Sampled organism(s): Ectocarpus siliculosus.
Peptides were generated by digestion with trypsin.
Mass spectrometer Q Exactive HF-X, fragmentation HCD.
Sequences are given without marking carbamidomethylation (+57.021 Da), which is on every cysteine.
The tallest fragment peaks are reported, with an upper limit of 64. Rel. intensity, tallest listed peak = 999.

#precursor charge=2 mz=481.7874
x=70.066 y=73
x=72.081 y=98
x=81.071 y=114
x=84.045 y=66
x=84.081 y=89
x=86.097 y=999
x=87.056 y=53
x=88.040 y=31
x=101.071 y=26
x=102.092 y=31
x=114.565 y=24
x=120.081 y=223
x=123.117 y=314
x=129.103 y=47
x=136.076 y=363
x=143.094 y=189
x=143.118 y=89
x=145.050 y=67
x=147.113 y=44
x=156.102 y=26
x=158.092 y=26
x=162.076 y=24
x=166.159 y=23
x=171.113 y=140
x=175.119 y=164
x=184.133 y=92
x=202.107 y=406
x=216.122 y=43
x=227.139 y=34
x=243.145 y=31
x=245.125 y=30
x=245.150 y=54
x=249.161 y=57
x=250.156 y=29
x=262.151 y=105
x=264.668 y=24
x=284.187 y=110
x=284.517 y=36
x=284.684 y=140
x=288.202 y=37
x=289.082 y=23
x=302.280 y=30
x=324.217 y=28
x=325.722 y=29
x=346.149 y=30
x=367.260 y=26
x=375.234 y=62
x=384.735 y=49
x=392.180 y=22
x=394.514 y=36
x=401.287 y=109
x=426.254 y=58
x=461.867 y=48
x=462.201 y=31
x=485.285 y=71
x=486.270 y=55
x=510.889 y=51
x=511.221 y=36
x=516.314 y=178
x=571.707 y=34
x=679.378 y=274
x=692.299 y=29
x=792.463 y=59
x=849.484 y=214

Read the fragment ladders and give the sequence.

With a charge of 2+, the precursor at m/z 481.7874 amounts to 961.560 Da as a neutral molecule.

In the y series, reading runs from the C-terminus and begins at water plus a proton (19.018):
y1 175.119: +156.101 = R
y2 288.202: +113.083 = L/I
y3 401.287: +113.085 = L/I
y4 516.314: +115.027 = D
y5 679.378: +163.064 = Y
y6 792.463: +113.085 = L/I
y7 849.484: +57.021 = G
From the final y ion to the whole peptide (MH+): 113.08 = L/I

The assignment is LGLYDLLR, and calculation gives its mass as 961.560 Da. The mass differences alone cannot distinguish L from I.

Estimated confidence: 99%
Assigned peaks: 86.097: imm(L/I); 88.040: imm(D); 136.076: imm(Y); 143.118: a(2); 158.092: y(1)-NH3; 171.113: b(2); 175.119: y(1); 288.202: y(2); 392.180: int(LYD); 401.287: y(3); 516.314: y(4); 679.378: y(5); 792.463: y(6); 849.484: y(7)